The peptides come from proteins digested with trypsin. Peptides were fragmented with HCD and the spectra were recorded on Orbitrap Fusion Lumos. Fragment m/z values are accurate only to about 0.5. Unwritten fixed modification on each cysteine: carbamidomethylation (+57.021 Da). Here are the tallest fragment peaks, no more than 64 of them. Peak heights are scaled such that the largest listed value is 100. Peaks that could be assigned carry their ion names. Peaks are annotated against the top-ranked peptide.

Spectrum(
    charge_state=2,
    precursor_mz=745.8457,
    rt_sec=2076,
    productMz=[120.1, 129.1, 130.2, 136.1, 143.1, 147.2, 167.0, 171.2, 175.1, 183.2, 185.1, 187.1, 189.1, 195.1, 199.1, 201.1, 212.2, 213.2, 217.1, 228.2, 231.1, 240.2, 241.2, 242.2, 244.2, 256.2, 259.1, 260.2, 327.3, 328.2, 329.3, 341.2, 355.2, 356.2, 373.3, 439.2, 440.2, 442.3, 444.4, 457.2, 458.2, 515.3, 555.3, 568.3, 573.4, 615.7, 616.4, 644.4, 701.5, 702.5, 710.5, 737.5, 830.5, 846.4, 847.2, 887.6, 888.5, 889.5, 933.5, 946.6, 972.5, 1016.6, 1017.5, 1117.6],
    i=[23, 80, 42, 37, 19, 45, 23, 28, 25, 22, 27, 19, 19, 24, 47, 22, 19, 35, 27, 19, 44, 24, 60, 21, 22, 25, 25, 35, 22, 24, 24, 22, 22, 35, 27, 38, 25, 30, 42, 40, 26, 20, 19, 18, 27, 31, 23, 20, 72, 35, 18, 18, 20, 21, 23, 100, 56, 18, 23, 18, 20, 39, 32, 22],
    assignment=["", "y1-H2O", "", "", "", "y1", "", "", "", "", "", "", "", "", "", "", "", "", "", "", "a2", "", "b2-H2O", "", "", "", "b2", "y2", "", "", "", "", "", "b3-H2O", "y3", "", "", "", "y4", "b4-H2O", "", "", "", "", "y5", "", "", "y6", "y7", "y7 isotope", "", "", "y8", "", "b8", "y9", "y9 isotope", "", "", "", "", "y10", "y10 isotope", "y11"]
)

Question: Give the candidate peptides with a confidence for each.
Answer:
1) EEDTEGEGAEALIK (near certain)

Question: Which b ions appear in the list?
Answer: b2 and b8.

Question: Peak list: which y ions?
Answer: y1, y2, y3, y4, y5, y6, y7, y8, y9, y10 and y11.